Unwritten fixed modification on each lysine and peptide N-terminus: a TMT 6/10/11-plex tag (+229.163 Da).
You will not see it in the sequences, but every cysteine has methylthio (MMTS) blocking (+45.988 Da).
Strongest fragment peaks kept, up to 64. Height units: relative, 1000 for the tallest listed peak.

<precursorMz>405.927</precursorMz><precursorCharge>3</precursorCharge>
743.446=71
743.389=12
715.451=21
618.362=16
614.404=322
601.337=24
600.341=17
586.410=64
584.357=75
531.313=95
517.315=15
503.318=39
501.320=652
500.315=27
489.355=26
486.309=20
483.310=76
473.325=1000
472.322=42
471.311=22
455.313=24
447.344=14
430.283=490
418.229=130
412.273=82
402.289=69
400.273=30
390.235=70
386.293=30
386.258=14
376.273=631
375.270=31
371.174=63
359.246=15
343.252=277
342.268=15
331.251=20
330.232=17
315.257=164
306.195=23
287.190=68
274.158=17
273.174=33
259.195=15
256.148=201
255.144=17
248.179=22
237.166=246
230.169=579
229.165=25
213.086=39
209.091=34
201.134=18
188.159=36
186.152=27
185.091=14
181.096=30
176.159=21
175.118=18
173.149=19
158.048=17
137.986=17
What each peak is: 230.169 is intact tag; 237.166 is y2++; 315.257 is a1; 343.252 is b1; 359.246 is y1-NH3; 376.273 is y1; 402.289 is a2; 412.273 is b2-H2O; 430.283 is b2; 455.313 is y2-H2O; 473.325 is y2; 483.310 is b3-H2O; 501.320 is b3; 584.357 is y3-H2O; 586.410 is a4; 614.404 is b4; 715.451 is y4; 743.446 is b5
Candidates:
1. ISAIEPK (confidence 99%)
Modifications: only the fixed ones | Formula: C50[13C]8H100N10[15N]2O15 | Explained intensity: 76% | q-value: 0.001 | Precursor neutral mass: 1214.759 Da | Residues whose order the peaks leave open: none

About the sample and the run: Species in the dataset: Mus musculus and Rattus norvegicus. The study asks how soluble guanylyl cyclase (GC1) alpha subunit transfers nitrosothiols to other proteins (transnitrosation) under oxidative stress, including to oxidized thioredoxin 1 and RhoA. Cysteine S-nitrosation targets were identified by TMT-labelled quantitative proteomics with biotin-switch enrichment of modified peptides. The protease used was trypsin. The data come from Q Exactive HF.